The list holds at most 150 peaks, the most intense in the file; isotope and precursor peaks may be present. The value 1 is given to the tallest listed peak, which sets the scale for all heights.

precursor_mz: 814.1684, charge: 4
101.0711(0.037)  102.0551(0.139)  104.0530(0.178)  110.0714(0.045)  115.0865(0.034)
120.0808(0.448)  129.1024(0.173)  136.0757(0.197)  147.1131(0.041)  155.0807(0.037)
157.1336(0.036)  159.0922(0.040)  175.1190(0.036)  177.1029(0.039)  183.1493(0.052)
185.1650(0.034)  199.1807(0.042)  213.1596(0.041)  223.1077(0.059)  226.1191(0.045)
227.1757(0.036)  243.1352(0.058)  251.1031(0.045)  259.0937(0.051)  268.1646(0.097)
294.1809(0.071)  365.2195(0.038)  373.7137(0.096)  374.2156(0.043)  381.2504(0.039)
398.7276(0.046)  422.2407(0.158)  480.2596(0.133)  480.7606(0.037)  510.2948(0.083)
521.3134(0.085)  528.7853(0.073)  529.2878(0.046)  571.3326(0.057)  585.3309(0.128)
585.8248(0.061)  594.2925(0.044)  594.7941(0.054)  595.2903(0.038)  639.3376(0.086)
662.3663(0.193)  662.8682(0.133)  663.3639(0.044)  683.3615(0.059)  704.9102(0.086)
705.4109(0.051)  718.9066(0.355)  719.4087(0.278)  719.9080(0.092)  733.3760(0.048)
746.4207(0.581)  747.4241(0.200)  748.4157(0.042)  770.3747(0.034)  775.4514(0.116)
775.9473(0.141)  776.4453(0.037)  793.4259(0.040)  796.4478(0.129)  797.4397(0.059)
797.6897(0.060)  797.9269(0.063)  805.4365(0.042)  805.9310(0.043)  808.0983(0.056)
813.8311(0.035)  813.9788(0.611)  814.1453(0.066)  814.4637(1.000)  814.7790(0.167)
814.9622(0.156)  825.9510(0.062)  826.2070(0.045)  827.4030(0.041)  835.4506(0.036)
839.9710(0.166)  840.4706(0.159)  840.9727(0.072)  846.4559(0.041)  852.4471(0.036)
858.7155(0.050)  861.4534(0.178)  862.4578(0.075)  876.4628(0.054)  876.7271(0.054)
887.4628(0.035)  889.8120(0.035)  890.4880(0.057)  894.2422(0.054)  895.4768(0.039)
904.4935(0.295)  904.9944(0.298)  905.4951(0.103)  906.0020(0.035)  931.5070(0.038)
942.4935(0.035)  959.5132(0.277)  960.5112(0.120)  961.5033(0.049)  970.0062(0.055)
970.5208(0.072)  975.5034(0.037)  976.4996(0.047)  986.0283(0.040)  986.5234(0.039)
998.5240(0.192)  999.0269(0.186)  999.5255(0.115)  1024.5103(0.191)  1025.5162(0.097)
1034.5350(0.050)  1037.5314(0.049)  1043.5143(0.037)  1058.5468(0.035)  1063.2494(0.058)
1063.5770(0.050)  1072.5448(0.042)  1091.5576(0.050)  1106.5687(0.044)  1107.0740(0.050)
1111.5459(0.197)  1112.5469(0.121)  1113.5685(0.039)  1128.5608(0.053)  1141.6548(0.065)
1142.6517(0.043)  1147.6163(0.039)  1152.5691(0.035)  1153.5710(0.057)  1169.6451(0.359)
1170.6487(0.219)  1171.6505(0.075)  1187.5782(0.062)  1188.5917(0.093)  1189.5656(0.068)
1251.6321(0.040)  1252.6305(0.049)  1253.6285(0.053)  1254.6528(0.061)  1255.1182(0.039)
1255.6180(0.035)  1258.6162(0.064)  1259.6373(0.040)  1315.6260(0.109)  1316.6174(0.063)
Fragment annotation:
* 101.0711 = Q immonium
* 102.0551 = E immonium
* 104.0530 = M immonium
* 110.0714 = H immonium
* 120.0808 = F immonium
* 129.1024 = y1-H2O+
* 136.0757 = Y immonium
* 147.1131 = y1+
* 155.0807 = int PG
* 199.1807 = int LL-CO
* 223.1077 = int SY-CO
* 226.1191 = int PQ
* 227.1757 = int LL
* 243.1352 = int LE
* 251.1031 = int SY
* 259.0937 = int EE
* 268.1646 = int IPG
* 294.1809 = y2+
* 365.2195 = y3+
* 373.7137 = y7++
* 374.2156 = y7++ 13C
* 381.2504 = int IPGL
* 398.7276 = b6++
* 422.2407 = y4+
* 480.2596 = b7++
* 480.7606 = b7++ 13C
* 510.2948 = int PGLLE
* 521.3134 = y5+
* 528.7853 = b8++
* 529.2878 = b8++ 13C
* 585.3309 = b9++
* 639.3376 = int PGLLEE
* 662.3663 = b11++
* 662.8682 = b11++ 13C
* 663.3639 = b11++ 13C2
* 683.3615 = b5+
* 718.9066 = b12++
* 719.4087 = b12++ 13C
* 719.9080 = b12++ 13C2
* 746.4207 = y7+
* 747.4241 = y7+ 13C
* 775.4514 = b13++
* 775.9473 = b13++ 13C
* 776.4453 = b13++ 13C2
* 796.4478 = b6+
* 839.9710 = b14++
* 840.4706 = b14++ 13C
* 840.9727 = b14++ 13C2
* 861.4534 = y8+
* 862.4578 = y8+ 13C
* 904.4935 = b15++
* 904.9944 = b15++ 13C
* 905.4951 = b15++ 13C2
* 906.0020 = b15++ 13C3
* 942.4935 = b7-NH3+
* 959.5132 = b7+
* 960.5112 = b7+ 13C
* 970.0062 = b16++
* 998.5240 = b17++
* 999.0269 = b17++ 13C
* 999.5255 = b17++ 13C2
* 1024.5103 = y9+
* 1025.5162 = y9+ 13C
* 1106.5687 = b19-H2O++
* 1107.0740 = b19-H2O++ 13C
* 1111.5459 = y10+
* 1112.5469 = y10+ 13C
* 1141.6548 = a9+
* 1142.6517 = a9+ 13C
* 1169.6451 = b9+
* 1170.6487 = b9+ 13C
* 1171.6505 = b9+ 13C2
* 1188.5917 = b20-NH3++
* 1258.6162 = y11+
* 1315.6260 = y12+
Best hit: FIREHLYPIPGLLEEMGFSYDPQVGAFK 0.99
Mods: none | Calculated mass: 3252.6318 Da | Precursor error: +3.9 ppm | Share of listed intensity explained: 64% | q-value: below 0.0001 | Organism: Akkermansia muciniphila | Measured neutral mass: 3252.644 Da

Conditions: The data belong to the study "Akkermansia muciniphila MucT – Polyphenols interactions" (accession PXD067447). The material is from Akkermansia muciniphila ATCC BAA-835. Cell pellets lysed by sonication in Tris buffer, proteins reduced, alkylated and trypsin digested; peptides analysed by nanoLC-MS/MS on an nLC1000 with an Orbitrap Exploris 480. Sample conditions: strain: MucT (ATCC BAA-835); material: cells; medium: basal medium; treatment: vehicle control; time: 12 h. The proteins had been digested by trypsin. Acquired on Orbitrap Exploris 480 with HCD.